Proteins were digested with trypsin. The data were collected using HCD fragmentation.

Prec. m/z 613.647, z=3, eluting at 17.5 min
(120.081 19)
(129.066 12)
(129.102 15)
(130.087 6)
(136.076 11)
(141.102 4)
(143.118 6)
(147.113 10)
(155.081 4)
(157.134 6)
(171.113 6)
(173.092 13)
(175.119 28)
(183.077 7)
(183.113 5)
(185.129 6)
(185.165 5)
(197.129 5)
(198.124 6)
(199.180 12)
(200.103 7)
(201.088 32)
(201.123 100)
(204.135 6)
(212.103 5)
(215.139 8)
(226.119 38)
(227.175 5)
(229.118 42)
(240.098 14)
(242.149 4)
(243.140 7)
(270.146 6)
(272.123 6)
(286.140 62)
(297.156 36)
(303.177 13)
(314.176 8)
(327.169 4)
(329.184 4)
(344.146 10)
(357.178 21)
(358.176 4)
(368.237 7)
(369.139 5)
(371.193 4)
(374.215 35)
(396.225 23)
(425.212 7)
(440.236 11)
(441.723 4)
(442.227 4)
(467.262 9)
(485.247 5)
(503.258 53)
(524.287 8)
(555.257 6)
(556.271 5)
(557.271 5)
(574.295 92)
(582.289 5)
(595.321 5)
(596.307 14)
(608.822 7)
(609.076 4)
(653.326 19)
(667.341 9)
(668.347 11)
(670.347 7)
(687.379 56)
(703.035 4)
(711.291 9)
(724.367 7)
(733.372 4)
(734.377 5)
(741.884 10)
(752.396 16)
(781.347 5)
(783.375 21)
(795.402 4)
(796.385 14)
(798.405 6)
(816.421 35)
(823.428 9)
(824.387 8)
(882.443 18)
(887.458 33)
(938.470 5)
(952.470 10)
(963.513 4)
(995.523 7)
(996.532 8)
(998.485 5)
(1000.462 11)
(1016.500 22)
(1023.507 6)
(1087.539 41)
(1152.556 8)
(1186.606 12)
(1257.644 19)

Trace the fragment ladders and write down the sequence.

Precursor: m/z 613.647; charge: 3+; neutral mass: 1837.919 Da.

y series, read from the C-terminus, beginning at water plus a proton (19.018):
y1 175.119: +156.101 = R
y2 303.177: +128.058 = Q
y3 374.215: +71.038 = A
y4 503.258: +129.043 = E
y5 574.295: +71.037 = A
y6 687.379: +113.084 = L/I
y7 816.421: +129.042 = E
y8 887.458: +71.037 = A
y9 1016.500: +129.042 = E
y10 1087.539: +71.039 = A
y11 1186.606: +99.067 = V
y12 1257.644: +71.038 = A
Delta (MH+ - last y): 581.28 = a stretch that the mass alone does not identify

b series, read from the N-terminus, beginning at a proton (1.007):
b2 229.118: +228.111 = a gap (could be D + L/I, or E + V, or M + P, in either order)
b3 286.140: +57.022 = G
b4 357.178: +71.038 = A
b6 582.289: +225.111 = a gap (could be P + Q, in either order)
b7 653.326: +71.037 = A
b8 752.396: +99.070 = V
b9 823.428: +71.032 = A
b10 952.470: +129.042 = E
b11 1023.507: +71.037 = A
b12 1152.556: +129.049 = E

These singly charged ions give only part of the sequence: [gap 228.111]GA[gap 225.111]AVAEAELAEAQR. Each L may be isoleucine.

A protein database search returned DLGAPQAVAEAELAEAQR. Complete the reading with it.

228.111: DL, 228.111 by calculation
225.111: PQ, 225.111 by calculation
The whole peptide comes to 1837.917 Da, against 1837.919 measured.

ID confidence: firm
Annotated peaks:
internal GA 129.066
internal LG-CO 143.118
internal LA-CO 157.134
internal LG 171.113
internal AE-CO 173.092
y1 175.119
internal AE-H2O 183.077
internal LA 185.129
internal PQ-CO 198.124
internal QA 200.103
internal AE 201.088
a2 201.123
internal PQ 226.119
b2 229.118
internal LGA 242.149
internal AEA 272.123
b3 286.140
internal APQ 297.156
y2 303.177
a4 329.184
b4 357.178
internal AVAE 371.193
y3 374.215
internal PQAV 396.225
internal PQAVA 467.262
y4-H2O 485.247
y4 503.258
y5-NH3 557.271
y5 574.295
b6 582.289
internal PQAVAE 596.307
b7 653.326
y6-NH3 670.347
y6 687.379
y14-NH3(2+) 733.372
b8-H2O 734.377
y14(2+) 741.884
b8 752.396
y7-H2O 798.405
y7 816.421
b9 823.428
y8 887.458
b10 952.470
a11 995.523
a11 isotope 996.532
y9-H2O 998.485
y9 1016.500
b11 1023.507
y10 1087.539
b12 1152.556
y11 1186.606
y12 1257.644